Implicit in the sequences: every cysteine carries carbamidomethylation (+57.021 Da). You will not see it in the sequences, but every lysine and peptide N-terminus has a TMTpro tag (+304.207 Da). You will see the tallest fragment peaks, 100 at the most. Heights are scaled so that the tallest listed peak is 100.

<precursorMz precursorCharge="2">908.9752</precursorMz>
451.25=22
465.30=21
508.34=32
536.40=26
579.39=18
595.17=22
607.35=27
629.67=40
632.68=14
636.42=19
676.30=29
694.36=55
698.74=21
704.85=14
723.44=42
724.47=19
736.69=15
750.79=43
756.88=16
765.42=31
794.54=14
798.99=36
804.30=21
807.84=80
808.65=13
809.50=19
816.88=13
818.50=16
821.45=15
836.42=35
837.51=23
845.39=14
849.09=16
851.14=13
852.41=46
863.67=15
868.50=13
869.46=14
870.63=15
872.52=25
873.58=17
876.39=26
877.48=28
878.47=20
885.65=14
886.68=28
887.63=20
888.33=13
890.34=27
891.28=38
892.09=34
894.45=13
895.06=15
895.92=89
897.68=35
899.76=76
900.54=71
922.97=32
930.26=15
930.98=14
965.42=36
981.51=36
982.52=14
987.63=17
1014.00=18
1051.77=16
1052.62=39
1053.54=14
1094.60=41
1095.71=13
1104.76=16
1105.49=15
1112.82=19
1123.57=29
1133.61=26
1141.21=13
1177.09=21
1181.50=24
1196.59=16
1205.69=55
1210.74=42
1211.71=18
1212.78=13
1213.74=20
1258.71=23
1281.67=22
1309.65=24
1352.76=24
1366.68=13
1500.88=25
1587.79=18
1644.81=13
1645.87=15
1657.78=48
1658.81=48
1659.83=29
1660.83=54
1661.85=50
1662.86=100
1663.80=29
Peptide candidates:
* CAASAAEESGAGK - almost certain
PTMs: only the fixed ones; Elemental formula: C62[13C]14H127N17[15N]4O27S; Calculated mass: 1815.9282 Da; Share of listed intensity explained: 34%; Bond coverage: 11 of 12; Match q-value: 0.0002; Source protein: SH2 domain-containing adapter protein B (SHB, Q15464); Residues the ladder does not order: G10-A11
Identified fragments:
y1	451.25
b1	465.30
y2 or a2	508.34
b2	536.40
y3 or a3	579.39
b3	607.35
y4	636.42
b4-H2O	676.30
b4	694.36
y5	723.44
y5 M+1	724.47
b5	765.42
b6-H2O	818.50
b6	836.42
b6 M+1	837.51
y6	852.41
precursor-H2O^2	899.76
b7	965.42
y7	981.51
y7 M+1	982.52
y8	1052.62
y8 M+1	1053.54
b8	1094.60
b8 M+1	1095.71
y9	1123.57
b9	1181.50
y10	1210.74
y10 M+1	1211.71
y11	1281.67
b11	1309.65
y12	1352.76
b12	1366.68

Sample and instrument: Derived from Homo sapiens. Sample conditions: strain: HEK293A; material: cells; extract: streptavidin pulldown of biotinylated proteins; multiplexed conditions: Galphaq(Q209L)-TurboID, Galphaq(wild type)-TurboID, TurboID-CaaX control. Protease for the digest: trypsin. Acquisition: CID on Orbitrap Fusion. MS2 resolution: low (0.5 m/z tolerance).